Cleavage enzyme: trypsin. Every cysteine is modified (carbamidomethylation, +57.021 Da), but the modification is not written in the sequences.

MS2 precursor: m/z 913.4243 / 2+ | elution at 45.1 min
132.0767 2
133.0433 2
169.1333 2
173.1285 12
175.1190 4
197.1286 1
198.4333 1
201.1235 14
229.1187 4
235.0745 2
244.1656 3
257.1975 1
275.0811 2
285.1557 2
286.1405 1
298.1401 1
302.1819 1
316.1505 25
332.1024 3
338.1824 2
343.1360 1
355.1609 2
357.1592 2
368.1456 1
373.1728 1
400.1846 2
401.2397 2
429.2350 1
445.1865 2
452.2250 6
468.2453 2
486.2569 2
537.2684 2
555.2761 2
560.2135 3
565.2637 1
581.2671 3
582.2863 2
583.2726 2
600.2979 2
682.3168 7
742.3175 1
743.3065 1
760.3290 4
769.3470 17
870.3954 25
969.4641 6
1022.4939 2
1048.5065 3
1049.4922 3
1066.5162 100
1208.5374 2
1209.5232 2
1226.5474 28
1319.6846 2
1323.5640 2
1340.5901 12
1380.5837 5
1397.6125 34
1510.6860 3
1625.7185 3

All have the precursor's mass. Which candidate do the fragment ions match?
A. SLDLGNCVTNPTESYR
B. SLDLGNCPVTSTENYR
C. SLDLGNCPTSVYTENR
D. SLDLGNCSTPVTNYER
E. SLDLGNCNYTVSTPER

Answer: B
Totals of matched b and y ions: 14 for A, 20 for B, 15 for C, 15 for D and 13 for E.

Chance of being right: 0.99
Assignments:
133.0433	imm C(cam)
169.1333	PV-CO internal
173.1285	a2
175.1190	y1
197.1286	PV internal
201.1235	b2
229.1187	LD internal
275.0811	NC internal
285.1557	LGN internal
286.1405	DLG internal
298.1401	b3-H2O
316.1505	b3
332.1024	GNC internal
338.1824	y2
357.1592	CPV internal
400.1846	DLGN internal
401.2397	a4
429.2350	b4
445.1865	LGNC internal
452.2250	y3
468.2453	b5-H2O
486.2569	b5
581.2671	y4
582.2863	b6-H2O
583.2726	b6-NH3
600.2979	b6
682.3168	y5
742.3175	b7-H2O
743.3065	b7-NH3
760.3290	b7
769.3470	y6
870.3954	y7
969.4641	y8
1048.5065	y9-H2O
1049.4922	y9-NH3
1066.5162	y9
1208.5374	y10-H2O
1209.5232	y10-NH3
1226.5474	y10
1323.5640	y11-NH3
1340.5901	y11
1380.5837	y12-NH3
1397.6125	y12
1510.6860	y13
1625.7185	y14